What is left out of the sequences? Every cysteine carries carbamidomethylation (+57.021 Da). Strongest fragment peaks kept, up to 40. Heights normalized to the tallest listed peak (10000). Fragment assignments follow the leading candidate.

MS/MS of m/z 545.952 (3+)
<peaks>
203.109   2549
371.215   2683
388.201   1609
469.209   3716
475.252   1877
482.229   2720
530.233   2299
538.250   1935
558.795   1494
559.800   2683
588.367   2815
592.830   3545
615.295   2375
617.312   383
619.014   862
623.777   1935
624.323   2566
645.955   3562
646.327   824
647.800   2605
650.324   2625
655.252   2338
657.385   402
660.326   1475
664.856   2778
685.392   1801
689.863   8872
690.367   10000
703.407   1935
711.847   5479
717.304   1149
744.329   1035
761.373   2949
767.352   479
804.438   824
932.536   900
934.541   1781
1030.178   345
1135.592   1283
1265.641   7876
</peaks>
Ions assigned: b3 = 371.215; y10-18^2 = 558.795; y5 = 588.367; y11-18^2 = 624.323; y6-18 = 685.392; y12^2 = 689.863; y12^2 isotope = 690.367; y6 = 703.407; y7 = 804.438; y8 = 932.536; y11 = 1265.641
Interpretation: AWLMSDKTDLEAKK [very likely, 90%]
Mods: none; Formula: C72H118N18O23S; Calculated monoisotopic mass: 1634.8338 Da; Cleavages seen: 6 of 13; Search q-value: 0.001; Precursor neutral mass: 1634.834 Da; Order not shown by the fragments: A1-W2, M4-D6, L10-K14

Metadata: Proteolytic enzyme: trypsin. The mass spectrometer used for acquisition was Q Exactive.